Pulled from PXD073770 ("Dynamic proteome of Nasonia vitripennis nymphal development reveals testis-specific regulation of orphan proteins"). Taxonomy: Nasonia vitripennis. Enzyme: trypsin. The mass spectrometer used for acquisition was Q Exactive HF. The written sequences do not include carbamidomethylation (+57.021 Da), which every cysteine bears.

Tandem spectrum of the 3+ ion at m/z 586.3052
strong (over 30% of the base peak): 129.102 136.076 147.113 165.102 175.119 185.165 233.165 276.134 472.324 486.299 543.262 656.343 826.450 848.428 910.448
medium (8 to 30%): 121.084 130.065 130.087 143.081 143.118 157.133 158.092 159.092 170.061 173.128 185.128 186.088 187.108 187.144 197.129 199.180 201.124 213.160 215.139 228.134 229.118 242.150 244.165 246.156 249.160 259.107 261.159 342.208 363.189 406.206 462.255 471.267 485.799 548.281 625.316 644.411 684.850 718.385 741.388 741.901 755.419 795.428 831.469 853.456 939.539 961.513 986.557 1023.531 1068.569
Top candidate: FQLNADELAVLHGSSR
Match probability: 0.99
Lower-ranked matches: none found
Theoretical neutral mass: 1755.8904 Da; Error: +1.9 ppm; Cleavages seen: 10 of 15; Protein match: Conserved oligomeric Golgi complex subunit 6 (100114404, A0A7M7G1N8); Protein positions: 141-156
Explained peaks: 175.119 [y1], 406.206 [y4], 543.262 [y5], 656.343 [y6], 755.419 [y7], 826.450 [y8], 939.539 [y9], 1068.569 [y10], 684.850 [y13 2+], 741.388 [y14 2+], 276.134 [b2], 158.092 [y1-NH3], 259.107 [b2-NH3]